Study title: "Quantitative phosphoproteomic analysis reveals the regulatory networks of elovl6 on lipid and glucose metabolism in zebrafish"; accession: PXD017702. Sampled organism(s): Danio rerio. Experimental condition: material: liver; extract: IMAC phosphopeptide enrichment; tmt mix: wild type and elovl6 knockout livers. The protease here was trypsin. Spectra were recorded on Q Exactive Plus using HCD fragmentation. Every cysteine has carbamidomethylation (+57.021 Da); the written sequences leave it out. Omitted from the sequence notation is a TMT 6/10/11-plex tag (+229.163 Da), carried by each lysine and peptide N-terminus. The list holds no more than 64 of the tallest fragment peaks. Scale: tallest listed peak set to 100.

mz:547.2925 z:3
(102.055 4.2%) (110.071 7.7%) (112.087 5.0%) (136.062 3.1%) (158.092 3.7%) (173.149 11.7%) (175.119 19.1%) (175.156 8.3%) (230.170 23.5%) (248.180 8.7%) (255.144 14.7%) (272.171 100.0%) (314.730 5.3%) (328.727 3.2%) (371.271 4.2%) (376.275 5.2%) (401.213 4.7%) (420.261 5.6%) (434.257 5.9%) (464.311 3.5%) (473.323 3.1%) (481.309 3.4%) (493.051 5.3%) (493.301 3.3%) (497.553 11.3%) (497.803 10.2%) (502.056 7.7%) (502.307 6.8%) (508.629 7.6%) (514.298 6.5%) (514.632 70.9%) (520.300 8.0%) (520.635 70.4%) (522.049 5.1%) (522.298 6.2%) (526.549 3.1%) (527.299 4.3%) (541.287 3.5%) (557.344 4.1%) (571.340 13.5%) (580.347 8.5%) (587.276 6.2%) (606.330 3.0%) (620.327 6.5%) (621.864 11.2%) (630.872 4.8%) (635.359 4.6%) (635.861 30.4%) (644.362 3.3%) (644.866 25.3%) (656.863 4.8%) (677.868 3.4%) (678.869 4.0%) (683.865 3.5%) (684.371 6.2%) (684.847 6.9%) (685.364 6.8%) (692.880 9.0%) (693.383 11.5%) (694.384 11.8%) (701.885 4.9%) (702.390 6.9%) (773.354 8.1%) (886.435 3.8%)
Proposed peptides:
* S(ph)KLWGEEPR (secure)
Mods: phosphorylation on S1; Molecular formula: C65[13C]8H117N16[15N]2O22P; Calculated mass: 1638.8537 Da; Precursor error: +1.2 ppm; Backbone bonds with an ion: 6 of 8; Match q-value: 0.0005; Measured neutral mass: 1638.856 Da; Order taken from the database: S1-K2, G5-E6
Explained peaks: y1 +R 175.119, y2 +P 272.171, y3 +E 401.213, y5 +GE 587.276, y6 +W 773.354, y7 +L 886.435, b3 2+ +S(ph)KL 434.257, b4 2+ +W 527.299, b6 2+ +GE 620.327, b7 2+ +E 684.847, y1-NH3 158.092, y2-NH3 255.144, b2-H3PO4 2+ 328.727, b6-H3PO4 2+ 571.340, b7-H3PO4 2+ 635.861, prec-H3PO4 3+ 514.632, prec-H2O 3+ 541.287, imm(E) 102.055, imm(R-NH3) 112.087, tag ion 230.170